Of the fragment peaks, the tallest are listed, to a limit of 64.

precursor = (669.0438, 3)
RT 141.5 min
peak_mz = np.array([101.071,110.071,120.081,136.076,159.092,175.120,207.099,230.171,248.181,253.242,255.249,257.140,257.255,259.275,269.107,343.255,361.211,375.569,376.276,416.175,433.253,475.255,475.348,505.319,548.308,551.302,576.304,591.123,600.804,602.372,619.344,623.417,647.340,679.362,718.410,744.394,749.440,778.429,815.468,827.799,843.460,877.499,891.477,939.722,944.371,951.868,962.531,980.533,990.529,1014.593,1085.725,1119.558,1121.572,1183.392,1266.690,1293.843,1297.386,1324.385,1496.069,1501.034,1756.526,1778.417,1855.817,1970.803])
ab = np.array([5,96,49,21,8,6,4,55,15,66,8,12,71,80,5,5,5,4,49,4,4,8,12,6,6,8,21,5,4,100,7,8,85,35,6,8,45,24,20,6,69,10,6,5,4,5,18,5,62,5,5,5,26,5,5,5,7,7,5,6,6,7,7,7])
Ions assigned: intact tag at 230.171 | y1 at 376.276 | F immonium at 120.081 | b4 at 679.362 | b5 at 778.429 | Y immonium at 136.076 | y2 at 475.348 | b6 at 877.499 | b3 at 551.302 | Q immonium at 101.071
Suggested sequence: [TMT6plex]-YGTQVVAGTNYFVK[TMT6plex]
How sure: strong, 90%
Formula: C88[13C]8H147N19[15N]2O25; Calculated monoisotopic mass: 2004.1086 Da; Cleavages seen: 6 of 13; Protein match: Cystatin-A/B (MGAL_10B028728, A0A8B6BUQ4); Precursor neutral mass: 2004.110 Da; Order not fixed by the main ion series: Y1-T3, A7-F12

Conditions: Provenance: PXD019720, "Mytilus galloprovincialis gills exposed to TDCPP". Sample species: Mytilus galloprovincialis. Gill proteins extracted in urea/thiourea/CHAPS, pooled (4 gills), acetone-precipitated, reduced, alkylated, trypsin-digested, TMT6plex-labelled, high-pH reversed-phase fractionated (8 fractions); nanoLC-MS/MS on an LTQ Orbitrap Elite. The sample: run type: fraction series; material: gills; mixed conditions: control, solvent control (acetone) and TDCPP 10 µg/L at 7 and 28 days; extract: high pH reversed-phase peptide fraction; fraction: fraction 7. Enzyme used for proteolysis: trypsin. Acquisition instrument: LTQ Orbitrap Elite.